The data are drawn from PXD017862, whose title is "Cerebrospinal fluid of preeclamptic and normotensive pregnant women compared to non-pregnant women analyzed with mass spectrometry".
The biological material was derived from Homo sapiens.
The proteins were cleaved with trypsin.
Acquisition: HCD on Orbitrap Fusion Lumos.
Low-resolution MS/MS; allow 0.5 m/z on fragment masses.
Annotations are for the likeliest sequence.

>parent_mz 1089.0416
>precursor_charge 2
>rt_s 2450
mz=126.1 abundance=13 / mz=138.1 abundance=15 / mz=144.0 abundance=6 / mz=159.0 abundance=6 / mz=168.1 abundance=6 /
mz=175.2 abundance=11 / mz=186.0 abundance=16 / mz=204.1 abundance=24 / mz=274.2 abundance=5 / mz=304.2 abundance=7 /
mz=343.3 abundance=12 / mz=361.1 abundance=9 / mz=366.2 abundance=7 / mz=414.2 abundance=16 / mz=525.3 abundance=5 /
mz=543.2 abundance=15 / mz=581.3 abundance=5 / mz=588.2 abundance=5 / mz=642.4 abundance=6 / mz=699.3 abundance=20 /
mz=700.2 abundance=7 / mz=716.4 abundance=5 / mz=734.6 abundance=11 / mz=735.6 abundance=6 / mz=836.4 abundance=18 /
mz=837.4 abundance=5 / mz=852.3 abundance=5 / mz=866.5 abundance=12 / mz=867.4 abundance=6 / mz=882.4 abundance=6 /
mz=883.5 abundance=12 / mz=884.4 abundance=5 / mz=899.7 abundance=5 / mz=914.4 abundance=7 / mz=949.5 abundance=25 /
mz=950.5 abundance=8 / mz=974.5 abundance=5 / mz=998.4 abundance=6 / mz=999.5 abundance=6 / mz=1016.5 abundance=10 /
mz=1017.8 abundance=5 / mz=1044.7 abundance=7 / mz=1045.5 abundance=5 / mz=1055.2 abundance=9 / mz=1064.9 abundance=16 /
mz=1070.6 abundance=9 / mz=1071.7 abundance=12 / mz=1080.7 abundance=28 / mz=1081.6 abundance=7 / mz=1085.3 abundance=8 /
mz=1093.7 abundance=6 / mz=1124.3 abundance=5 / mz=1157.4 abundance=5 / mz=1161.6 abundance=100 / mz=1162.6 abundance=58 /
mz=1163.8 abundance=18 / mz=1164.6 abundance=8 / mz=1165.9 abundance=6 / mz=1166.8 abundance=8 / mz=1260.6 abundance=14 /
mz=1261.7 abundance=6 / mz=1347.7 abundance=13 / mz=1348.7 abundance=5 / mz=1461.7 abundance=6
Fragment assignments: 175.2 = y_1, 274.2 = b_3, 343.3 = y_3, 361.1 = b_4, 414.2 = y_4, 525.3 = y_5-H2O, 543.2 = y_5, 581.3 = y_11++, 588.2 = b_6, 642.4 = y_6, 699.3 = y_7 or b_7-NH3, 716.4 = b_7, 836.4 = y_8, 837.4 = y_8 M+1, 882.4 = b_17++, 949.5 = y_9, 950.5 = y_9 M+1, 998.4 = b_10-H2O, 999.5 = b_10-NH3, 1016.5 = b_10, 1161.6 = y_11, 1162.6 = y_11 M+1, 1260.6 = y_12, 1261.7 = y_12 M+1, 1347.7 = y_13, 1348.7 = y_13 M+1
Best match: LGCSLNQNSVPDIHGVEAPAR
Match confidence: high
Formula: C91H149N29O31S
Bonds covered: 14 of 20
From protein: Dystroglycan 1 (DAG1, Q14118)
Protein's organism: Homo sapiens
Neutral mass: 2176.069 Da